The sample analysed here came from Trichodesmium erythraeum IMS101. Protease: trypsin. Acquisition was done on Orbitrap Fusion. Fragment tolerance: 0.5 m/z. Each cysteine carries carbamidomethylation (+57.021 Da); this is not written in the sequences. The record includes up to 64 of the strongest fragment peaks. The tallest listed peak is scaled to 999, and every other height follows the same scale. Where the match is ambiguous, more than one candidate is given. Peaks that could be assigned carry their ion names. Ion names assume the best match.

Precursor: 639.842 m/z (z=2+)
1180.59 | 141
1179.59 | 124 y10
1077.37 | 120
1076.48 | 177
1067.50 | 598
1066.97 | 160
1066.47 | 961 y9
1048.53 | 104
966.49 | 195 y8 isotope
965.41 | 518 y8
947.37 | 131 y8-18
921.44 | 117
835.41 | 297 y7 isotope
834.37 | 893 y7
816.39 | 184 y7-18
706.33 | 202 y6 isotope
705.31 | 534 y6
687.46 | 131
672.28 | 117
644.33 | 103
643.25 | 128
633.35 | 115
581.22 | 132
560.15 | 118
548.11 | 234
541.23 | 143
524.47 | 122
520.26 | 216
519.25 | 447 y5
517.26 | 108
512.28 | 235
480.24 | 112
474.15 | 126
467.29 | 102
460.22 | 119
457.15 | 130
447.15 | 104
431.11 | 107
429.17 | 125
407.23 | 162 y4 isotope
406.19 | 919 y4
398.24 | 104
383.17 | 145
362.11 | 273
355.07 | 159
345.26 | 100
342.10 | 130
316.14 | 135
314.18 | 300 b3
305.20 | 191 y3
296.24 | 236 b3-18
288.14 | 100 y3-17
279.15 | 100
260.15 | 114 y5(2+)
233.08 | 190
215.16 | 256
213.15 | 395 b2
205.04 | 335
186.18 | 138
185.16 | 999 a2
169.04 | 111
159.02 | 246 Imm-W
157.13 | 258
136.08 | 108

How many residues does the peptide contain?
A total of 11 residues.

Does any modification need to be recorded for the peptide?
Negative.

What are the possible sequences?
VLTMEWITGTK
Confidence: 0.99

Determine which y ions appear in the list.
y3, y4, y5, y6, y7, y8, y9 and y10.